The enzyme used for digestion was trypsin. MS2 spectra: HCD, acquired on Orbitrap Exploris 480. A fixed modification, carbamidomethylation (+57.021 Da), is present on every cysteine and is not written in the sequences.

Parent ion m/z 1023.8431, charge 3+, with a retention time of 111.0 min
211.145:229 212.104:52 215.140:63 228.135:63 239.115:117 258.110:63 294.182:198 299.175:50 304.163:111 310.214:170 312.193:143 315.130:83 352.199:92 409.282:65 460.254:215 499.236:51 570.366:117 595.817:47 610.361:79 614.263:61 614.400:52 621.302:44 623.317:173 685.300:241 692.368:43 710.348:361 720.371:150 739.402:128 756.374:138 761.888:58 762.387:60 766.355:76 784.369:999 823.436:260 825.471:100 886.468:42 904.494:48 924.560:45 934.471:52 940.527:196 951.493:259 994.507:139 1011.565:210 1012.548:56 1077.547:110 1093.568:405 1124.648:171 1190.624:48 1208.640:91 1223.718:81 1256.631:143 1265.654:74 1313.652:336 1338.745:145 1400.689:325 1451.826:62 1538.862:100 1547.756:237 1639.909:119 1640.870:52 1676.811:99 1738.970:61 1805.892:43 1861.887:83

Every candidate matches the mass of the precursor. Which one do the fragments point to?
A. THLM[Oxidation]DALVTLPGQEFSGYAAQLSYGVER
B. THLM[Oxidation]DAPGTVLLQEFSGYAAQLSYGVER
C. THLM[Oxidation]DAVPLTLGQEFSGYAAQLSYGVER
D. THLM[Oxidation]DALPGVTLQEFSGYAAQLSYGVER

C fits best.

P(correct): 0.99
Fragment matches: 211.145 (internal-PL), 215.140 (internal-LT), 239.115 (b2+), 258.110 (internal-QE), 294.182 (internal-PLT-H2O), 299.175 (internal-LGQ), 304.163 (y2+), 310.214 (internal-VPL), 312.193 (internal-PLT), 315.130 (internal-GQE), 352.199 (b3+), 460.254 (y4+), 499.236 (b4+), 595.817 (b11-H2O++), 610.361 (internal-PLTLGQ), 614.263 (b5+), 621.302 (b6-CH4SO+), 623.317 (y5+), 685.300 (b6+), 710.348 (y6+), 720.371 (b7-CH4SO+), 756.374 (a7+), 761.888 (b14++), 762.387 (b14++ 13C), 766.355 (b7-H2O+), 784.369 (b7+), 823.436 (y7+), 934.471 (y8-NH3+), 951.493 (y8+), 994.507 (b9+), 1077.547 (b10-H2O+), 1093.568 (y10+), 1190.624 (b11-H2O+), 1208.640 (b11+), 1256.631 (y11+), 1265.654 (b12+), 1313.652 (y12+), 1400.689 (y13+), 1547.756 (y14+), 1676.811 (y15+), 1861.887 (y17+)